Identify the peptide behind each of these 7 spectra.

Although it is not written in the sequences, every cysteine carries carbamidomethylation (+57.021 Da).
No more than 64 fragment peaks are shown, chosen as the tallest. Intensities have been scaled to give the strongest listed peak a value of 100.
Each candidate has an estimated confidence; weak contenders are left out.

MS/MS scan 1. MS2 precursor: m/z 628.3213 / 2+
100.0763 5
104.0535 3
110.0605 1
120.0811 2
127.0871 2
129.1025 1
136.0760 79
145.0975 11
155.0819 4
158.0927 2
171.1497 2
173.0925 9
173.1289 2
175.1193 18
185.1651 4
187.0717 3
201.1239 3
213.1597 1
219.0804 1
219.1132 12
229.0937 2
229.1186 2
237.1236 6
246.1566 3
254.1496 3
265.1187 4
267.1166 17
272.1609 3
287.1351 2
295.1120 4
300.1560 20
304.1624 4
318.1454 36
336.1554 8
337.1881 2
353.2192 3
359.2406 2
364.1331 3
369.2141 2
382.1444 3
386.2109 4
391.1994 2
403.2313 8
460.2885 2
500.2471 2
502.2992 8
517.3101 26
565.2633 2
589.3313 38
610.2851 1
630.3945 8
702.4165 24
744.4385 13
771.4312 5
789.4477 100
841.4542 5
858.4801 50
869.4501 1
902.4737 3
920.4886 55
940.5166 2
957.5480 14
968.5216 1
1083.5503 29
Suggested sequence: ATYMSLSVVER
Probability: 99%
Next best: none
Fragment matches:
100.0763 5 ?
104.0535 3 imm(M)
110.0605 1 ?
120.0811 2 ?
127.0871 2 ?
129.1025 1 ?
136.0760 79 imm(Y)
145.0975 11 a2+
155.0819 4 b2-H2O+
158.0927 2 y1-NH3+
171.1497 2 ?
173.0925 9 b2+
173.1289 2 int(SL-CO)
175.1193 18 y1+
185.1651 4 ?
187.0717 3 ?
201.1239 3 int(SL)
213.1597 1 ?
219.0804 1 int(MS)
219.1132 12 ?
229.0937 2 ?
229.1186 2 int(VE)
237.1236 6 int(TY-CO)
246.1566 3 ?
254.1496 3 ?
265.1187 4 int(TY)
267.1166 17 int(YM-CO)
272.1609 3 ?
287.1351 2 y2-NH3+
295.1120 4 int(YM)
300.1560 20 ?
304.1624 4 y2+
318.1454 36 b3-H2O+
336.1554 8 b3+
337.1881 2 ?
353.2192 3 ?
359.2406 2 ?
364.1331 3 int(YMS-H2O)
369.2141 2 ?
382.1444 3 int(YMS)
386.2109 4 ?
391.1994 2 ?
403.2313 8 y3+
460.2885 2 ?
500.2471 2 ?
502.2992 8 y4+
517.3101 26 ?
565.2633 2 ?
589.3313 38 y5+
610.2851 1 ?
630.3945 8 ?
702.4165 24 y6+
744.4385 13 ?
771.4312 5 y7-H2O+
789.4477 100 y7+
841.4542 5 ?
858.4801 50 ?
869.4501 1 ?
902.4737 3 y8-H2O+
920.4886 55 y8+
940.5166 2 ?
957.5480 14 ?
968.5216 1 ?
1083.5503 29 y9+

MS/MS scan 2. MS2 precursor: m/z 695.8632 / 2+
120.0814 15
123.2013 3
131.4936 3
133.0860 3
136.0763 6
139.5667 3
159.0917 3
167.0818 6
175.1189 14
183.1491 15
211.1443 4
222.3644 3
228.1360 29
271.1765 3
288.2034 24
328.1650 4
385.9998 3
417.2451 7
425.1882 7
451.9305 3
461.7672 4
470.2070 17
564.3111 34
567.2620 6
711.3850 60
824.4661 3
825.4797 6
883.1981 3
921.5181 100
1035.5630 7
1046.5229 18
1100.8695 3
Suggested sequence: [Gln->pyro-Glu]-QMINPLFFELR
Probability: 99%
Next best: none
Fragment matches:
120.0814 15 imm(F)
123.2013 3 ?
131.4936 3 ?
133.0860 3 ?
136.0763 6 ?
139.5667 3 ?
159.0917 3 ?
167.0818 6 ?
175.1189 14 y1+
183.1491 15 int(PL-CO)
211.1443 4 int(PL)
222.3644 3 ?
228.1360 29 int(IN)
271.1765 3 y2-NH3+
288.2034 24 y2+
328.1650 4 a3+
385.9998 3 ?
417.2451 7 y3+
425.1882 7 ?
451.9305 3 ?
461.7672 4 ?
470.2070 17 b4+
564.3111 34 y4+
567.2620 6 b5+
711.3850 60 y5+
824.4661 3 y6+
825.4797 6 ?
883.1981 3 ?
921.5181 100 y7+
1035.5630 7 y8+
1046.5229 18 ?
1100.8695 3 ?

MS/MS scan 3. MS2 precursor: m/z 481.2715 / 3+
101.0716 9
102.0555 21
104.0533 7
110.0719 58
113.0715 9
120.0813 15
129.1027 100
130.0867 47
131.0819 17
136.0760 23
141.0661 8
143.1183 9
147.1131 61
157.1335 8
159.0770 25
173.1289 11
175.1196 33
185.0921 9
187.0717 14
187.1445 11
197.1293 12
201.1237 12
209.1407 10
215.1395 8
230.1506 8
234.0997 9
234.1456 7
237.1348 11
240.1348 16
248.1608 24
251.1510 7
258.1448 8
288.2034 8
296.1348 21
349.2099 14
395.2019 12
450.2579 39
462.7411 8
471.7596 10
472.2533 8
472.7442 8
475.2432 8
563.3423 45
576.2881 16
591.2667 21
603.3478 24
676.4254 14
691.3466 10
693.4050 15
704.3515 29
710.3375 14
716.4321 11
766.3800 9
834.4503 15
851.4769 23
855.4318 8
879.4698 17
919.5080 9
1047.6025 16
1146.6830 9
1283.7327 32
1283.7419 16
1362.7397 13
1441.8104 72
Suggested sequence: GTHVKDQLLTTTK
Probability: 99%
Next best: none
Fragment matches:
101.0716 9 imm(Q)
102.0555 21 ?
104.0533 7 ?
110.0719 58 imm(H)
113.0715 9 ?
120.0813 15 ?
129.1027 100 y1-H2O+
130.0867 47 y1-NH3+
131.0819 17 a2+
136.0760 23 ?
141.0661 8 b2-H2O+
143.1183 9 ?
147.1131 61 y1+
157.1335 8 ?
159.0770 25 b2+
173.1289 11 ?
175.1196 33 ?
185.0921 9 ?
187.0717 14 ?
187.1445 11 int(LT-CO)
197.1293 12 int(LT-H2O)
201.1237 12 ?
209.1407 10 int(HV-CO)
215.1395 8 int(LT)
230.1506 8 y2-H2O+
234.0997 9 ?
234.1456 7 ?
237.1348 11 int(HV)
240.1348 16 ?
248.1608 24 y2+
251.1510 7 ?
258.1448 8 ?
288.2034 8 ?
296.1348 21 b3+
349.2099 14 y3+
395.2019 12 b4+
450.2579 39 y4+
462.7411 8 ?
471.7596 10 ?
472.2533 8 ?
472.7442 8 ?
475.2432 8 ?
563.3423 45 y5+
576.2881 16 ?
591.2667 21 ?
603.3478 24 ?
676.4254 14 y6+
691.3466 10 ?
693.4050 15 ?
704.3515 29 ?
710.3375 14 ?
716.4321 11 ?
766.3800 9 b7+
834.4503 15 ?
851.4769 23 a8+
855.4318 8 ?
879.4698 17 b8+
919.5080 9 y8+
1047.6025 16 y9+
1146.6830 9 y10+
1283.7327 32 y11+
1283.7419 16 ?
1362.7397 13 ?
1441.8104 72 precursor+

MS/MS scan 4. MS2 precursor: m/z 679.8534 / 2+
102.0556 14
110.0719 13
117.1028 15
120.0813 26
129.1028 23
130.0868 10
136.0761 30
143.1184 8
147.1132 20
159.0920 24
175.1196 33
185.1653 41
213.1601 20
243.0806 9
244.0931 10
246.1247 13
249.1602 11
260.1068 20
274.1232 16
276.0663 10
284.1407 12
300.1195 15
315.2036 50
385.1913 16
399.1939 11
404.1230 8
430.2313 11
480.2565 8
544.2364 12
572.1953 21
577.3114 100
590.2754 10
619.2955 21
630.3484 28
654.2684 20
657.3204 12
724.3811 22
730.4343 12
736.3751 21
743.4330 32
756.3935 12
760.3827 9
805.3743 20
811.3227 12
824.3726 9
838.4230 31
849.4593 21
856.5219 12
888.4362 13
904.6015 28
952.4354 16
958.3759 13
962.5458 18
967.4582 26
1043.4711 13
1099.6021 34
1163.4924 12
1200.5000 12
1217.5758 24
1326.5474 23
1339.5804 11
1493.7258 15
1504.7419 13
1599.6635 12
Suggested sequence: VCDQLLSLDPAK
Probability: 99%
Next best: none
Fragment matches:
102.0556 14 ?
110.0719 13 ?
117.1028 15 ?
120.0813 26 ?
129.1028 23 y1-H2O+
130.0868 10 y1-NH3+
136.0761 30 ?
143.1184 8 ?
147.1132 20 y1+
159.0920 24 ?
175.1196 33 ?
185.1653 41 ?
213.1601 20 ?
243.0806 9 ?
244.0931 10 ?
246.1247 13 ?
249.1602 11 ?
260.1068 20 b2+
274.1232 16 ?
276.0663 10 ?
284.1407 12 ?
300.1195 15 ?
315.2036 50 y3+
385.1913 16 ?
399.1939 11 ?
404.1230 8 ?
430.2313 11 y4+
480.2565 8 ?
544.2364 12 ?
572.1953 21 ?
577.3114 100 ?
590.2754 10 ?
619.2955 21 ?
630.3484 28 y6+
654.2684 20 ?
657.3204 12 ?
724.3811 22 ?
730.4343 12 ?
736.3751 21 ?
743.4330 32 y7+
756.3935 12 ?
760.3827 9 ?
805.3743 20 ?
811.3227 12 ?
824.3726 9 ?
838.4230 31 ?
849.4593 21 ?
856.5219 12 y8+
888.4362 13 ?
904.6015 28 ?
952.4354 16 ?
958.3759 13 ?
962.5458 18 ?
967.4582 26 ?
1043.4711 13 ?
1099.6021 34 y10+
1163.4924 12 ?
1200.5000 12 ?
1217.5758 24 ?
1326.5474 23 ?
1339.5804 11 ?
1493.7258 15 ?
1504.7419 13 ?
1599.6635 12 ?

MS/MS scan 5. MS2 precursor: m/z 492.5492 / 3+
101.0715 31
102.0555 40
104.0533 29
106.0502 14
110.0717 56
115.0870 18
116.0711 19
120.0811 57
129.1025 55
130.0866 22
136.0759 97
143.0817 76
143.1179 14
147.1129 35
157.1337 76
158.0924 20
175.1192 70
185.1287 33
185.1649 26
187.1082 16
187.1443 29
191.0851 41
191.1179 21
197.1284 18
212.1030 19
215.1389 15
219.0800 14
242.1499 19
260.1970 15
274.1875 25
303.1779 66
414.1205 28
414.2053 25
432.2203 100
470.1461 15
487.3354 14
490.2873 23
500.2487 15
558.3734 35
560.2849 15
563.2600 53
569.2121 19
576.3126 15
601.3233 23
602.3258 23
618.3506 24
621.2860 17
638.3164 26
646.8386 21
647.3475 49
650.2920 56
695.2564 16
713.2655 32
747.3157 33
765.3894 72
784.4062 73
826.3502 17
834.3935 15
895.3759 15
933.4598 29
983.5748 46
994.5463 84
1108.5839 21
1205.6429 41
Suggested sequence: DGCHVSGLSMEGAR
Probability: 99%
Next best: none
Fragment matches:
101.0715 31 ?
102.0555 40 imm(E)
104.0533 29 imm(M)
106.0502 14 ?
110.0717 56 imm(H)
115.0870 18 ?
116.0711 19 ?
120.0811 57 ?
129.1025 55 ?
130.0866 22 ?
136.0759 97 ?
143.0817 76 ?
143.1179 14 ?
147.1129 35 ?
157.1337 76 ?
158.0924 20 y1-NH3+
175.1192 70 y1+
185.1287 33 ?
185.1649 26 ?
187.1082 16 ?
187.1443 29 ?
191.0851 41 ?
191.1179 21 ?
197.1284 18 ?
212.1030 19 ?
215.1389 15 ?
219.0800 14 ?
242.1499 19 ?
260.1970 15 ?
274.1875 25 ?
303.1779 66 y3+
414.1205 28 ?
414.2053 25 y4-H2O+
432.2203 100 y4+
470.1461 15 b4+
487.3354 14 ?
490.2873 23 ?
500.2487 15 ?
558.3734 35 ?
560.2849 15 ?
563.2600 53 y5+
569.2121 19 b5+
576.3126 15 ?
601.3233 23 ?
602.3258 23 ?
618.3506 24 ?
621.2860 17 ?
638.3164 26 ?
646.8386 21 ?
647.3475 49 ?
650.2920 56 y6+
695.2564 16 b7-H2O+
713.2655 32 b7+
747.3157 33 ?
765.3894 72 ?
784.4062 73 ?
826.3502 17 b8+
834.3935 15 ?
895.3759 15 b9-H2O+
933.4598 29 ?
983.5748 46 ?
994.5463 84 ?
1108.5839 21 ?
1205.6429 41 ?

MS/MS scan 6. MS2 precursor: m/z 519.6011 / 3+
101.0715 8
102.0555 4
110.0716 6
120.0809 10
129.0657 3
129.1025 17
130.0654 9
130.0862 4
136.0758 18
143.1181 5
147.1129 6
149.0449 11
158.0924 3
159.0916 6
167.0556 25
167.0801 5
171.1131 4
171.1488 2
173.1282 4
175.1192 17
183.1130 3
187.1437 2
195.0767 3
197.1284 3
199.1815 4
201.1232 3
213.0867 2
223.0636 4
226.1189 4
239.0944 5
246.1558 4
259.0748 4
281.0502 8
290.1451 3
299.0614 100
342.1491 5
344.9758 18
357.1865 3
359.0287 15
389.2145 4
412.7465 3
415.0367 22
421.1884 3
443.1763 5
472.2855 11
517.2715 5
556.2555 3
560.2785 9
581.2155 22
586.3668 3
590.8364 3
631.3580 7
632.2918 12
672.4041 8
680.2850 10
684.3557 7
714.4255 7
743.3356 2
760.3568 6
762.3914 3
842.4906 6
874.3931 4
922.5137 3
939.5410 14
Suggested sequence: KLPESEIQDQVDR
Probability: 90%
Next best: none
Fragment matches:
101.0715 8 imm(Q)
102.0555 4 imm(E)
110.0716 6 ?
120.0809 10 ?
129.0657 3 ?
129.1025 17 ?
130.0654 9 ?
130.0862 4 ?
136.0758 18 ?
143.1181 5 ?
147.1129 6 ?
149.0449 11 ?
158.0924 3 y1-NH3+
159.0916 6 ?
167.0556 25 ?
167.0801 5 ?
171.1131 4 ?
171.1488 2 ?
173.1282 4 ?
175.1192 17 y1+
183.1130 3 ?
187.1437 2 ?
195.0767 3 ?
197.1284 3 ?
199.1815 4 ?
201.1232 3 ?
213.0867 2 ?
223.0636 4 ?
226.1189 4 ?
239.0944 5 ?
246.1558 4 ?
259.0748 4 ?
281.0502 8 ?
290.1451 3 y2+
299.0614 100 ?
342.1491 5 ?
344.9758 18 ?
357.1865 3 ?
359.0287 15 ?
389.2145 4 y3+
412.7465 3 ?
415.0367 22 ?
421.1884 3 ?
443.1763 5 ?
472.2855 11 ?
517.2715 5 y4+
556.2555 3 ?
560.2785 9 ?
581.2155 22 ?
586.3668 3 ?
590.8364 3 ?
631.3580 7 ?
632.2918 12 ?
672.4041 8 ?
680.2850 10 ?
684.3557 7 b6+
714.4255 7 ?
743.3356 2 y6-NH3+
760.3568 6 y6+
762.3914 3 ?
842.4906 6 ?
874.3931 4 ?
922.5137 3 ?
939.5410 14 ?

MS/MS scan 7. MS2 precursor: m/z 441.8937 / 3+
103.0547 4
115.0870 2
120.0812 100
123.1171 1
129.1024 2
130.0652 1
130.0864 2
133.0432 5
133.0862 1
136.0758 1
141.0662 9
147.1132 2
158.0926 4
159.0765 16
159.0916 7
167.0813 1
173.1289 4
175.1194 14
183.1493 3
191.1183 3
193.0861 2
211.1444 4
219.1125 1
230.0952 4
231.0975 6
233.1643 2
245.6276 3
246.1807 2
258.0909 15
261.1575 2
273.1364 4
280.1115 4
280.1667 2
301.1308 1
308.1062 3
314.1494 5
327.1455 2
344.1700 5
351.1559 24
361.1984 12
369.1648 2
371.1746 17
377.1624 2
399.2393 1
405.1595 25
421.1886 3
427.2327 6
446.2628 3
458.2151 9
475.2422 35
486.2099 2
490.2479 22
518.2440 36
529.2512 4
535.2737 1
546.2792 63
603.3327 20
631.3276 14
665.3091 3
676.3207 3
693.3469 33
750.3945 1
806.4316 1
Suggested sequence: LPCFIFANWR
Probability: 99%
Next best: none
Fragment matches:
103.0547 4 ?
115.0870 2 ?
120.0812 100 imm(F)
123.1171 1 ?
129.1024 2 ?
130.0652 1 ?
130.0864 2 ?
133.0432 5 imm(C(cam))
133.0862 1 ?
136.0758 1 ?
141.0662 9 ?
147.1132 2 ?
158.0926 4 y1-NH3+
159.0765 16 ?
159.0916 7 imm(W)
167.0813 1 ?
173.1289 4 ?
175.1194 14 y1+
183.1493 3 a2+
191.1183 3 int(FA-CO)
193.0861 2 ?
211.1444 4 b2+
219.1125 1 int(FA)
230.0952 4 int(PC-CO)
231.0975 6 ?
233.1643 2 int(FI-CO)
245.6276 3 ?
246.1807 2 ?
258.0909 15 int(PC)
261.1575 2 int(FI)
273.1364 4 int(NW-CO)
280.1115 4 int(CF-CO)
280.1667 2 ?
301.1308 1 int(NW)
308.1062 3 int(CF)
314.1494 5 ?
327.1455 2 ?
344.1700 5 y2-NH3+
351.1559 24 ?
361.1984 12 y2+
369.1648 2 ?
371.1746 17 b3+
377.1624 2 ?
399.2393 1 ?
405.1595 25 int(PCF)
421.1886 3 int(CFI)
427.2327 6 ?
446.2628 3 ?
458.2151 9 y3-NH3+
475.2422 35 y3+
486.2099 2 ?
490.2479 22 a4+
518.2440 36 b4+
529.2512 4 y4-NH3+
535.2737 1 ?
546.2792 63 y4+
603.3327 20 a5+
631.3276 14 b5+
665.3091 3 int(PCFIF)
676.3207 3 y5-NH3+
693.3469 33 y5+
750.3945 1 ?
806.4316 1 y6+

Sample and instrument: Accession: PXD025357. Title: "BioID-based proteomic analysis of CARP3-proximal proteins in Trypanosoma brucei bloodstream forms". In terms of species, the sample is from Trypanosoma brucei. The digestion used trypsin. Acquisition instrument: Q Exactive. Charge deconvolution was applied to those fragments whose charge was readable.